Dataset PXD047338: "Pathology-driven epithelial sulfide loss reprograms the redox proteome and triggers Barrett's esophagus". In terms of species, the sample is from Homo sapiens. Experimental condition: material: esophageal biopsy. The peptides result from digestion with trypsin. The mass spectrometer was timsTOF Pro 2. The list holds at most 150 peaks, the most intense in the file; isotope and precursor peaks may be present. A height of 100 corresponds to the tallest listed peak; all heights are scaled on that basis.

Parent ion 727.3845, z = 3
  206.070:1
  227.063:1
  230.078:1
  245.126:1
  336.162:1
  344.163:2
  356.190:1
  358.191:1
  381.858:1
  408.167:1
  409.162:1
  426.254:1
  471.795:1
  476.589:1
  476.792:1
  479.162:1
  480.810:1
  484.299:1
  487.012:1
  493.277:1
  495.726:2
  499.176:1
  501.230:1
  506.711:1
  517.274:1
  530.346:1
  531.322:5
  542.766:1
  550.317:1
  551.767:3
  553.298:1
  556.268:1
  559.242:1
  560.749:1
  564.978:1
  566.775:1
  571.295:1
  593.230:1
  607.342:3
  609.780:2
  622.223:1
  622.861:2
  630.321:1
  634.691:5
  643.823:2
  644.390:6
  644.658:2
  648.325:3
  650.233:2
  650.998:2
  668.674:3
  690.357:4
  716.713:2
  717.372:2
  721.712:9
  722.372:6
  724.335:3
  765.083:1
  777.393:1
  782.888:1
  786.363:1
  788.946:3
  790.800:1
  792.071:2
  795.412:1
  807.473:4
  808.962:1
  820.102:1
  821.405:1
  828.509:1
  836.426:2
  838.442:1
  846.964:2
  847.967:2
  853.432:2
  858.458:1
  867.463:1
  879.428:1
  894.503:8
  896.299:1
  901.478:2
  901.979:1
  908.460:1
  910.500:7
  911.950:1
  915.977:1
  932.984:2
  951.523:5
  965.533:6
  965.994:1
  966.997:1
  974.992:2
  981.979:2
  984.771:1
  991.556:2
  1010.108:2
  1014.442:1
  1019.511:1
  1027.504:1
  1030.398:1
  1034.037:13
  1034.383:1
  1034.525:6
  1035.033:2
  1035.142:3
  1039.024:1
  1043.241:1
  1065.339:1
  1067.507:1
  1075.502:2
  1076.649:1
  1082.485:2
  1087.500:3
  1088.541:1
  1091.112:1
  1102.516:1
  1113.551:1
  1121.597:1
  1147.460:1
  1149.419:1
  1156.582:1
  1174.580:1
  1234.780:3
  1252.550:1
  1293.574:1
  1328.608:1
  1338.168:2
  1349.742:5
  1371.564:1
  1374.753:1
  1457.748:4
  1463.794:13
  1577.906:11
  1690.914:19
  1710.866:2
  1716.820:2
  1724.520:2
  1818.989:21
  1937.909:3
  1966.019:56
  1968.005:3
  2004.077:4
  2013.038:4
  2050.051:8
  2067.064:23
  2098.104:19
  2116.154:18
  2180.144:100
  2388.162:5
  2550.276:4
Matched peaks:
mz,ion
531.322,y4
807.473,y6
894.503,y7
965.533,y8
1349.742,y11
1463.794,y12
788.946,y13²⁺
1690.914,y14
1818.989,y15
1966.019,y16
2067.064,y17
1034.037,y17²⁺
717.372,b6
1102.516,b9
551.767,b9²⁺
643.823,b11²⁺
901.478,y15-NH3²⁺
974.992,y16-NH3²⁺
2050.051,y17-NH3
344.163,b3-H2O
542.766,b9-H2O²⁺
721.712,parent-NH3³⁺
2180.144,parent
356.190,internal-QNL
901.979,y15-NH3²⁺ M+1
Hits:
1. ITM(ox)QNLNDRLASYLEKVR (0.99)
Chemical formula: C93H158N28O30S
Calculated monoisotopic mass: 2179.1419 Da
Precursor mass error: -4.7 ppm
Matched intensity: 55%
Bonds covered: 12 of 17
Organism: Homo sapiens
Observed mass: 2179.132 Da
Order not fixed by the main ion series: D8-R9, Y13-L14, E15-R18